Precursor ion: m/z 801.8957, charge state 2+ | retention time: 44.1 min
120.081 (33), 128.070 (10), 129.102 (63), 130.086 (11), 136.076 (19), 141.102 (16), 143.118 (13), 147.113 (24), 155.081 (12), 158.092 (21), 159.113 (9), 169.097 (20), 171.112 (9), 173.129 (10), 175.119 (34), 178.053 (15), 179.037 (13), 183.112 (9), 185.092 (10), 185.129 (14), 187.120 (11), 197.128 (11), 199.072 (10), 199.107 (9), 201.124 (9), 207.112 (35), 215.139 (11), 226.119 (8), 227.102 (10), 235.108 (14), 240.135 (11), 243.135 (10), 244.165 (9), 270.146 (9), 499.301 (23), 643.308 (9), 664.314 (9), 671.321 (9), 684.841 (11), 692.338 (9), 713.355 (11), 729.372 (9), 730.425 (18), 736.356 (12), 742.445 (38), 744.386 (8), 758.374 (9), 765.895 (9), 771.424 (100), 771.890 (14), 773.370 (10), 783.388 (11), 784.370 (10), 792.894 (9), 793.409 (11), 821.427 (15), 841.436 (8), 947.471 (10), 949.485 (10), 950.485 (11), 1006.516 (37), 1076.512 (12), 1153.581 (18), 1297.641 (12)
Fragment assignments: 1006.516 -> y(12); 207.112 -> a(2); 175.119 -> y(1); 120.081 -> immonium F; 499.301 -> y(5); 158.092 -> y(1)-17; 1153.581 -> y(13); 821.427 -> y(9); 235.108 -> b(2); 1297.641 -> y(15); 950.485 -> y(11) M+1; 684.841 -> y(16)(2+); 949.485 -> y(11); 792.894 -> precursor-18(2+); 758.374 -> y(17)(2+); 226.119 -> int(APG)
Best hit: SFAGSFGGAGGHAPGVAR (confidence 99%)
Mods: none; Mass error: +4.3 ppm; Share of listed intensity explained: 30%; Species: Homo sapiens; Termini: one end was not made by the enzyme; Order not shown by the fragments: G4-S5, G8-A9, G10-A13, P14-A17

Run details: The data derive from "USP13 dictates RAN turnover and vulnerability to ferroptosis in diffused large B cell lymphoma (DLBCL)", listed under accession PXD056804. The sample under study is from Homo sapiens. The enzyme used for digestion was trypsin. Recorded with HCD fragmentation (instrument: Q Exactive).